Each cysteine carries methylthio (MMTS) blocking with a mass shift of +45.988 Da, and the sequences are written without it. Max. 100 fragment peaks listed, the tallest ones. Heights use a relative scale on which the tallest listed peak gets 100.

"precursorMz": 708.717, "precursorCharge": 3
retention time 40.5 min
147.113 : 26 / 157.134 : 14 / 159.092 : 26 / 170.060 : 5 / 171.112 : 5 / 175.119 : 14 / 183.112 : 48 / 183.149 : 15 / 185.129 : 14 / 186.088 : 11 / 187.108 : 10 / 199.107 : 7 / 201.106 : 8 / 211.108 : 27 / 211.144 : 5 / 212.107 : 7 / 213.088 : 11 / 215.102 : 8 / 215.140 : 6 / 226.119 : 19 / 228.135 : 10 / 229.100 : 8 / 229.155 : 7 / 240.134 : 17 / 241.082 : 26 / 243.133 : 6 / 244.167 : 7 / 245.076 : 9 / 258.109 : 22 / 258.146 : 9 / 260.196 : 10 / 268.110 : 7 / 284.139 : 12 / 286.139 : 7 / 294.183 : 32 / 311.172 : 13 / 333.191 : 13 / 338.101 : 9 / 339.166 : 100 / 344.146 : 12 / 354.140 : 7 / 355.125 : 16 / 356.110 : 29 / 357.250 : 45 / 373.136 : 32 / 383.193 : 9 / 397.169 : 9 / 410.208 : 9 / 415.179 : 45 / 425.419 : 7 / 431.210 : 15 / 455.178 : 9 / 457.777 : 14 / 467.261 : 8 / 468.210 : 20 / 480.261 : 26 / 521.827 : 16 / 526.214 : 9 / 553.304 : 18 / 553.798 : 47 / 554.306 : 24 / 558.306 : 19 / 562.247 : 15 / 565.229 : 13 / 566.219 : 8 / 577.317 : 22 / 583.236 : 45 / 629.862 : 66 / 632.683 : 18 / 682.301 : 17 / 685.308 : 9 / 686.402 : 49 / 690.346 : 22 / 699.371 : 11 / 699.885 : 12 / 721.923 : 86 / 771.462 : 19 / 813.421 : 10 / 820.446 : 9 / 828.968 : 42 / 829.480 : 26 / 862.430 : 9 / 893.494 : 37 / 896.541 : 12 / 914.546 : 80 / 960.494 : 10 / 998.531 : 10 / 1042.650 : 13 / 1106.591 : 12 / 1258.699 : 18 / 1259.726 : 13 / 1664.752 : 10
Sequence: (pyro)-QVQEDVAISEKPQFGKPLK
ID confidence: firm
Also possible: none in contention
Molecular formula: C96H154N24O30; Calculated monoisotopic mass: 2123.1263 Da; Intensity explained: 62%; Source protein: LOW QUALITY PROTEIN: titin (LOC103524768, A0A3Q0IN52); Protein's organism: Diaphorina citri; Order not fixed by the main ion series: Q1-V2, S9-E10, P12-K16
Ion assignments:
m/z 147.113: y1 +K
m/z 260.196: y2 +L
m/z 357.250: y3 +P
m/z 914.546: y8
m/z 457.777: y8++
m/z 1042.650: y9 +K
m/z 521.827: y9++
m/z 629.862: y11++ +SE
m/z 686.402: y12++ +I
m/z 721.923: y13++ +A
m/z 771.462: y14++ +V
m/z 828.968: y15++ +D
m/z 893.494: y16++ +E
m/z 211.108: b2 +(pyro)-QV
m/z 339.166: b3 +Q
m/z 468.210: b4 +E
m/z 583.236: b5 +D
m/z 682.301: b6 +V
m/z 820.446: y15-NH3++
m/z 998.531: y18-NH3++
m/z 565.229: b5-H2O
m/z 183.112: a2
m/z 311.172: a3
m/z 157.134: internal-AI-CO
m/z 171.112: internal-VA
m/z 183.149: internal-PL-CO
m/z 185.129: internal-AI
m/z 187.108: internal-DV-CO
m/z 211.144: internal-PL
m/z 215.102: internal-DV
m/z 226.119: internal-PQ
m/z 228.135: internal-VQ
m/z 240.134: internal-EK-H2O
m/z 245.076: internal-ED
m/z 258.109: internal-QE
m/z 258.146: internal-EK
m/z 286.139: internal-DVA
m/z 333.191: internal-FGK
m/z 344.146: internal-EDV
m/z 355.125: internal-QED-H2O
m/z 373.136: internal-QED
m/z 415.179: internal-EDVA
m/z 558.306: internal-PQFGK

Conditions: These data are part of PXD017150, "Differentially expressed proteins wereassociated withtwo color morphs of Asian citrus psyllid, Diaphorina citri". Sample source (organism): Diaphorina citri. Whole psyllids cryoground, TCA/acetone precipitation, urea/TEAB resuspension, DTT reduction, MMTS alkylation, trypsin digestion, MCX SPE cleanup; LC-MS/MS on a Q Exactive. Protein digestion was performed with trypsin. Run on Q Exactive.